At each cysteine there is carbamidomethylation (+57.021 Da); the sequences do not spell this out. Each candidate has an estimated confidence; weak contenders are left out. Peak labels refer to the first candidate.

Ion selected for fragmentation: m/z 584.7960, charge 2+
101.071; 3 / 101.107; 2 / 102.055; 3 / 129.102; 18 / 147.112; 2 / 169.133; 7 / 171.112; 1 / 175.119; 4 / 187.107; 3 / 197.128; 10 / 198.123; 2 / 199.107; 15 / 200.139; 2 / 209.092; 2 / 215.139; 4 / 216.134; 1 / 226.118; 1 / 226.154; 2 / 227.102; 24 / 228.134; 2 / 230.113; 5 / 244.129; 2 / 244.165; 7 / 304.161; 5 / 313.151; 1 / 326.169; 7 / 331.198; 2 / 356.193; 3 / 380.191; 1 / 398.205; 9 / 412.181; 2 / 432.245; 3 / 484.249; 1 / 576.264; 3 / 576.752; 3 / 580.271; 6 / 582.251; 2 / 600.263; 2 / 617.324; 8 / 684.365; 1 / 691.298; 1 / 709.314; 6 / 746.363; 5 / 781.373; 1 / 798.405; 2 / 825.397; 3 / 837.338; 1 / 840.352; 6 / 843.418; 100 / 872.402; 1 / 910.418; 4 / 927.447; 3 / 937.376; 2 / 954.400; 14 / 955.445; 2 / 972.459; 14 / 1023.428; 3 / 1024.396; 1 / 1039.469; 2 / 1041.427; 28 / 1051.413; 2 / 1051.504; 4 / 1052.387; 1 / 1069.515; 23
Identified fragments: imm. Q at 101.07, imm. K at 101.11, imm. E at 102.06, y1-H2O at 129.10, y1 at 147.11, a2 at 169.13, b2 at 197.13, internal PE-CO at 199.11, internal PE-H2O at 209.09, y2-H2O at 226.15, internal PE at 227.10, internal QT at 230.11, y2 at 244.17, b3 at 326.17, y3 at 331.20, internal PEGQ at 412.18, y4 at 432.25, internal PEGQTS at 600.26, y6 at 617.32, y7 at 746.36, y8 at 843.42, y9 at 972.46, y10-H2O at 1051.50, y10 at 1069.52
Ranking:
1) VPEPEGQTSPK (confidence 99%)
Modified residues: none | Order not shown by the fragments: G6-Q7

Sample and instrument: Cell line proteomes, likely fractionated for deep coverage and in part stable isotope labelled; LC-MS/MS on Orbitrap Fusion Lumos; reprocessed with MaxQuant. Peptides were produced with trypsin as the protease. The instrument used was Orbitrap Fusion Lumos.